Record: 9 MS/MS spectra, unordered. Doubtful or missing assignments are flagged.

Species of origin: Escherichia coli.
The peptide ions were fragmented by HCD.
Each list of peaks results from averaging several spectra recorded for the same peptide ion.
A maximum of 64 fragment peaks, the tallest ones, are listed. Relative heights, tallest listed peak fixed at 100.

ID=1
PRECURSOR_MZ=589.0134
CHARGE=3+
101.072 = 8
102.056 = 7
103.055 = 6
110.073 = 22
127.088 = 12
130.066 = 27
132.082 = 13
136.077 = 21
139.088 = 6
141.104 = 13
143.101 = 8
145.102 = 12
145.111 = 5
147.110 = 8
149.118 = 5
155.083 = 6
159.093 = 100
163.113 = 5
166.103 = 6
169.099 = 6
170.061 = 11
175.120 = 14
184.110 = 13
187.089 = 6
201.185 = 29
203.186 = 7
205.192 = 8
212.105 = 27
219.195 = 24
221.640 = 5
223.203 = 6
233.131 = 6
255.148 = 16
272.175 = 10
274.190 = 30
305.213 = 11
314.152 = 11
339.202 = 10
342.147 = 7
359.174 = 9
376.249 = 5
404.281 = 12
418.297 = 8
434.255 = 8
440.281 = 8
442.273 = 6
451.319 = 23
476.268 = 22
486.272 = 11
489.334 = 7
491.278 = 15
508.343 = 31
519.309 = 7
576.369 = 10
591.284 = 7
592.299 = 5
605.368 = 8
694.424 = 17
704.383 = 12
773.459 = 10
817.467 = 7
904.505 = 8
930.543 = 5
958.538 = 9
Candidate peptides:
#1 [iTRAQ8plex]-EGLPAWLWGK[iTRAQ8plex] (confidence 0.99)
Elemental formula: C71[13C]14H129N19[15N]2O19
Theoretical neutral mass: 1764.0184 Da
Bond coverage: 6 of 9
Fragment annotation: immonium E = 102.056, immonium W = 159.093, intact tag = 305.213, y3-17^2 = 339.202, b1 = 434.255, y1 = 451.319, b2 = 491.278, y2 = 508.343, a3 = 576.369, y3 = 694.424, a6 = 930.543, b6 = 958.538

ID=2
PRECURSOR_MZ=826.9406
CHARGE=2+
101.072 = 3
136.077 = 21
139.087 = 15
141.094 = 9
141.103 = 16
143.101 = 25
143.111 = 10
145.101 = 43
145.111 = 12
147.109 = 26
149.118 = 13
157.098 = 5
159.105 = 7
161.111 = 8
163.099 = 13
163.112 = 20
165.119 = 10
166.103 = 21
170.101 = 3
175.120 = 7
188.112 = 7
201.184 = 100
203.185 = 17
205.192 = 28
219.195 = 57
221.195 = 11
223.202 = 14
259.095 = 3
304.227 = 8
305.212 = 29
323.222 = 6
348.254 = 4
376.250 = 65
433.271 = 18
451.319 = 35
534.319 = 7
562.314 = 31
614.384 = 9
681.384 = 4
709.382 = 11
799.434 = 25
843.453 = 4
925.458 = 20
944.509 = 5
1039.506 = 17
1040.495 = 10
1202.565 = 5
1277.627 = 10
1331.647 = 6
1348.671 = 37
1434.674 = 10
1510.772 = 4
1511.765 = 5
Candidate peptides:
#1 [iTRAQ8plex]-AGEFTDNYK[iTRAQ8plex] (confidence 0.99)
Elemental formula: C60[13C]14H113N17[15N]2O23
Theoretical neutral mass: 1651.8667 Da
Bond coverage: 8 of 8
Fragment annotation: immonium Y = 136.077, intact tag = 305.212, a1 = 348.254, b1 = 376.250, b2 = 433.271, y1 = 451.319, a3 = 534.319, b3 = 562.314, y2 = 614.384, a4 = 681.384, b4 = 709.382, y4 = 843.453, b6 = 925.458, b7 = 1039.506, b7 M+1 = 1040.495, b8 = 1202.565, y8 = 1277.627

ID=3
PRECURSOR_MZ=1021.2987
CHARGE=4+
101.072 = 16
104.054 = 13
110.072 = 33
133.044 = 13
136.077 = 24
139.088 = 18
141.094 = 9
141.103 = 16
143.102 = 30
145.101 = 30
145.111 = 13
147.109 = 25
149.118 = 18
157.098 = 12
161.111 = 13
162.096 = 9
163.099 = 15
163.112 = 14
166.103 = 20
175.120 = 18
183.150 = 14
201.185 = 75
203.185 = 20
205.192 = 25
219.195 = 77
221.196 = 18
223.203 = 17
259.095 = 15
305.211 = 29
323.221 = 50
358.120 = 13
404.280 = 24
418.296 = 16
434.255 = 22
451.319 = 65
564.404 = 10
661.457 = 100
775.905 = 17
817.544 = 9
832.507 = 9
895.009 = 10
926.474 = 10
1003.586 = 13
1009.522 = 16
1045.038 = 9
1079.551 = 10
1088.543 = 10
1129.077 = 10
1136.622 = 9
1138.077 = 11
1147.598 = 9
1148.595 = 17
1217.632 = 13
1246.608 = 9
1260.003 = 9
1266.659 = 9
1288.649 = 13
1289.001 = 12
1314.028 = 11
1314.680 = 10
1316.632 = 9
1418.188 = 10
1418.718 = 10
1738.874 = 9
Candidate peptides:
#1 [iTRAQ8plex]-ELEETIRPYDMGITLLDVNFQAARPPEEVK[iTRAQ8plex] (confidence 0.60)
Fragment annotation: immonium Q = 101.072, immonium M = 104.054, immonium Y = 136.077, intact tag = 305.211, b1 = 434.255, y1 = 451.319, b10^2 = 775.905, y13^2 = 895.009, b13^2 = 926.474, b17^2 = 1147.598, b12 = 1738.874

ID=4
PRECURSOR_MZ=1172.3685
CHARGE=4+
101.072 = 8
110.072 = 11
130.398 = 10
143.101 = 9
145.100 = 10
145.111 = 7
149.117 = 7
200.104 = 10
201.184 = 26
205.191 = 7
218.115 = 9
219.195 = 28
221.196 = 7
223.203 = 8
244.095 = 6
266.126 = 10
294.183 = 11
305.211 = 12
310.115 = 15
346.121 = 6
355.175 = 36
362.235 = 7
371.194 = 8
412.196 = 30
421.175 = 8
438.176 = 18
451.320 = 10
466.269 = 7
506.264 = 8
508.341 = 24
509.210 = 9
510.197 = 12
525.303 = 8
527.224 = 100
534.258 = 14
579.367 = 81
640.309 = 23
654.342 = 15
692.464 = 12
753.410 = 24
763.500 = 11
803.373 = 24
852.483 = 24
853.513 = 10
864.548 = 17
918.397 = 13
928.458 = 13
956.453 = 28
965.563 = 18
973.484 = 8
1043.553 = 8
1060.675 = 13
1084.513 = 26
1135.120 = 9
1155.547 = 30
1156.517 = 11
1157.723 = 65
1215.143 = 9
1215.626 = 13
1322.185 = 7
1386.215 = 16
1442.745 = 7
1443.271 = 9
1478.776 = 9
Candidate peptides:
#1 [iTRAQ8plex]-GYEVVLTSGPDK[iTRAQ8plex]DDLAC[Carbamidomethyl]VNEIAQGC[Carbamidomethyl]QTPPVTALAGK[iTRAQ8plex] (confidence 0.99)
Elemental formula: C182[13C]21H333N52[15N]3O66S2
Theoretical neutral mass: 4685.4449 Da
Bond coverage: 17 of 35
Fragment annotation: immonium Q = 101.072, internal PPV = 294.183, intact tag = 305.211, internal QGC[Carbamidomethyl] = 346.121, b1 = 362.235, y1 = 451.320, internal PPVTA = 466.269, y2 = 508.341, b2 = 525.303, b3 = 654.342, y4 = 692.464, b4 = 753.410, y5 = 763.500, b5 = 852.483, y6 = 864.548, b6 = 965.563, y8 = 1060.675, b16^2 = 1135.120, y9 = 1157.723, b17^2 = 1215.143, b17^2 M+1 = 1215.626, b20^2 = 1386.215, b21^2 = 1442.745, b21^2 M+1 = 1443.271

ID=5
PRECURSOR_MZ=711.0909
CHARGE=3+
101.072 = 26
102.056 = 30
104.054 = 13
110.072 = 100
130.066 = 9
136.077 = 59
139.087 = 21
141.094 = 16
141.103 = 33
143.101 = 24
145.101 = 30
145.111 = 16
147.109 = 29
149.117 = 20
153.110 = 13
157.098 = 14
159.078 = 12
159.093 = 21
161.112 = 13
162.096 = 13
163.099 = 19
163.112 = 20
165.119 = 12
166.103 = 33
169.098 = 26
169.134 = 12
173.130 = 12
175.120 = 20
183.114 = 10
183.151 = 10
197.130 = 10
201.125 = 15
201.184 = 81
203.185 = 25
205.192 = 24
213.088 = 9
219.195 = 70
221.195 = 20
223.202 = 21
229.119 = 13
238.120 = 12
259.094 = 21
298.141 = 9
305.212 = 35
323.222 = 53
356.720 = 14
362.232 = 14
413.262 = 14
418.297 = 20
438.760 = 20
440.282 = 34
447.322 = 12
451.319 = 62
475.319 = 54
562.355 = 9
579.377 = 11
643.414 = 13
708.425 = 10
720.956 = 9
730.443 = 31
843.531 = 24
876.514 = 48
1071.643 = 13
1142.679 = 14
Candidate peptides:
#1 [iTRAQ8plex]-GLPASILDALPAEQK[iTRAQ8plex] (confidence 0.99)
Elemental formula: C82[13C]14H163N23[15N]2O28
Theoretical neutral mass: 2130.2510 Da
Bond coverage: 11 of 14
Fragment annotation: immonium Q = 101.072, immonium E = 102.056, internal PAE = 298.141, intact tag = 305.212, b1 = 362.232, y5^2 = 438.760, a2 = 447.322, y1 = 451.319, b2 = 475.319, y2-17 = 562.355, y2 = 579.377, b4 = 643.414, y3 = 708.425, b5 = 730.443, b6 = 843.531, y5 = 876.514, b8 = 1071.643, b9 = 1142.679

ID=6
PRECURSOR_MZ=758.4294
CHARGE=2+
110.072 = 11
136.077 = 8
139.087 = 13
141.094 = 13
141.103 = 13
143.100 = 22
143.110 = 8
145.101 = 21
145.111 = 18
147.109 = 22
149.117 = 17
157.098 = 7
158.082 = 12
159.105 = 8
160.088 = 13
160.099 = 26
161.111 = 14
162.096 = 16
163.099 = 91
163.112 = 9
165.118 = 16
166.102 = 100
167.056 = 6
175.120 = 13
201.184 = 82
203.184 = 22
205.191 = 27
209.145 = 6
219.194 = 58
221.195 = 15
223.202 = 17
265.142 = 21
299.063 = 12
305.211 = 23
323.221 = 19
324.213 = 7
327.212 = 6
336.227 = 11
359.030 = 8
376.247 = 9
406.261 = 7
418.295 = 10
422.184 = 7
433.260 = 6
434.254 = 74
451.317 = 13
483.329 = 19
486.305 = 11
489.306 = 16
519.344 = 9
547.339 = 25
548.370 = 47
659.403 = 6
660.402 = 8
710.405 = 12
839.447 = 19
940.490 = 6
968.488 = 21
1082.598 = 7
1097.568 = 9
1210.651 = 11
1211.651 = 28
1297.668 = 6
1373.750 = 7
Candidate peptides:
#1 [iTRAQ8plex]-EIYEEPK[iTRAQ8plex] (confidence 0.99)
Elemental formula: C55[13C]14H110N14[15N]2O21
Theoretical neutral mass: 1514.8442 Da
Bond coverage: 6 of 6
Fragment annotation: immonium Y = 136.077, intact tag = 305.211, a1 = 406.261, b1 = 434.254, y1 = 451.317, a2 = 519.344, b2 = 547.339, y2 = 548.370, y3-18 = 659.403, b3 = 710.405, b4 = 839.447, a5 = 940.490, b5 = 968.488, y6 = 1082.598

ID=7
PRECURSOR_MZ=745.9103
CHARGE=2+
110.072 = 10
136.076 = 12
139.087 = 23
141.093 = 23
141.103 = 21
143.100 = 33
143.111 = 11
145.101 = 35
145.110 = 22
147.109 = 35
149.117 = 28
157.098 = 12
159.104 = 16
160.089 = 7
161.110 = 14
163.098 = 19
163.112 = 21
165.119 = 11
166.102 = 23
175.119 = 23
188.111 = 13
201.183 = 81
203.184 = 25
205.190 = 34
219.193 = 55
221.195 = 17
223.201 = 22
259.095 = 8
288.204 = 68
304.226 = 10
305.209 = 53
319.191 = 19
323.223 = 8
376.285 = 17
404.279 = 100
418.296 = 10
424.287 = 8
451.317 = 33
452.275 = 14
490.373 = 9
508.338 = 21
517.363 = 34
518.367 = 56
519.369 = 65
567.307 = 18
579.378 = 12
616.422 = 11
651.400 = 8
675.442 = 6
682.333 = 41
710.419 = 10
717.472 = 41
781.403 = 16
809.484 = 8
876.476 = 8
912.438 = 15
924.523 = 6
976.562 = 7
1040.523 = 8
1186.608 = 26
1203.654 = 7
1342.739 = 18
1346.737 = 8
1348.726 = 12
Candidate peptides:
#1 [iTRAQ8plex]-FDDVMAGK[iTRAQ8plex] (confidence 0.90)
Elemental formula: C52[13C]14H107N15[15N]2O19S
Theoretical neutral mass: 1489.8060 Da
Bond coverage: 7 of 7
Fragment annotation: intact tag = 305.209, a1 = 424.287, y1 = 451.317, b1 = 452.275, y2 = 508.338, b2 = 567.307, y3 = 579.378, b3 = 682.333, y4 = 710.419, b4 = 781.403, y5 = 809.484, b5 = 912.438, y6 = 924.523

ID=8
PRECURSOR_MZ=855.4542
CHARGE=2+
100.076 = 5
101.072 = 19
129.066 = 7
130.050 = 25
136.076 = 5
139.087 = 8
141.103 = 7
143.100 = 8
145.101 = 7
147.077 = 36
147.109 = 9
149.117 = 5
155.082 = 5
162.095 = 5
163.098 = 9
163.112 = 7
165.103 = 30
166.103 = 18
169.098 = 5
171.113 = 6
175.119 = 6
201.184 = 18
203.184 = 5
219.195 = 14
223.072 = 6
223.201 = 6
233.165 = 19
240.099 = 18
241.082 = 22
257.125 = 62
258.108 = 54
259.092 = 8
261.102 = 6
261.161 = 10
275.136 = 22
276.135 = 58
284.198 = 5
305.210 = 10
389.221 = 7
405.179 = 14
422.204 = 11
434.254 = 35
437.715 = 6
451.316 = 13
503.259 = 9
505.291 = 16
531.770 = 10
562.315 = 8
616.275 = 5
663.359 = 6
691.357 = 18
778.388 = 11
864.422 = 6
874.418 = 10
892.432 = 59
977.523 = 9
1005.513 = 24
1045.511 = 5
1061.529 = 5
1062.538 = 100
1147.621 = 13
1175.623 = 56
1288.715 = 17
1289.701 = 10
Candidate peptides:
#1 [iTRAQ8plex]-EAGESNIGIIFQQ (confidence 0.99)
Elemental formula: C68[13C]7H120N19[15N]O25
Theoretical neutral mass: 1708.8939 Da
Bond coverage: 12 of 12
Fragment annotation: immonium Q = 101.072, y1-18 = 129.066, y1-17 = 130.050, y1 = 147.077, internal IG = 171.113, internal IF-28 = 233.165, y2-18 = 257.125, y2-17 = 258.108, internal IF = 261.161, y2 = 275.136, internal FQ = 276.135, internal IGI = 284.198, intact tag = 305.210, internal IFQ = 389.221, y3-17 = 405.179, y3 = 422.204, b1 = 434.254, b2 = 505.291, b3 = 562.315, a4 = 663.359, b4 = 691.357, b5 = 778.388, b6-18 = 874.418, b6 = 892.432, a7 = 977.523, b7 = 1005.513, b8-17 = 1045.511, b8 = 1062.538, a9 = 1147.621, b9 = 1175.623, b10 = 1288.715, b10 M+1 = 1289.701

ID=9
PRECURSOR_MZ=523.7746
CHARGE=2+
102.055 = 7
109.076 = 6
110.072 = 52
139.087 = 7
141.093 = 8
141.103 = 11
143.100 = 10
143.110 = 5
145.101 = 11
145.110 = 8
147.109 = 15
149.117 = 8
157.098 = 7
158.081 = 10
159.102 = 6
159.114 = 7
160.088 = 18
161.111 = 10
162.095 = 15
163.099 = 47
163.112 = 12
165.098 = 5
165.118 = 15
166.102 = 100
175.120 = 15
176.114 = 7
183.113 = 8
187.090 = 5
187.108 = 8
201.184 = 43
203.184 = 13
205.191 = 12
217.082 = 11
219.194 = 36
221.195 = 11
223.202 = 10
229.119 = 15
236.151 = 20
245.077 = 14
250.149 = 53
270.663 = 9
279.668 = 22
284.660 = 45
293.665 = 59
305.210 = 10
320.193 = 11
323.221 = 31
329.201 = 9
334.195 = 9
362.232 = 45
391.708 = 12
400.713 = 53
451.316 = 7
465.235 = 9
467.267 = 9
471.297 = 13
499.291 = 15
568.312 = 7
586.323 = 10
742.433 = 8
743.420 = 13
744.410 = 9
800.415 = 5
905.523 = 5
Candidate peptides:
#1 [iTRAQ8plex]-GHSVDEV (confidence 0.98)
Elemental formula: C37[13C]7H71N12[15N]O16
Theoretical neutral mass: 1045.5347 Da
Bond coverage: 5 of 6
Fragment annotation: immonium E = 102.055, immonium H = 110.072, y2-18 = 229.119, intact tag = 305.210, b4-18^2 = 334.195, b1 = 362.232, b5-18^2 = 391.708, b5^2 = 400.713, b6^2 = 465.235, a2 = 471.297, b2 = 499.291, b3-18 = 568.312, b3 = 586.323, b5 = 800.415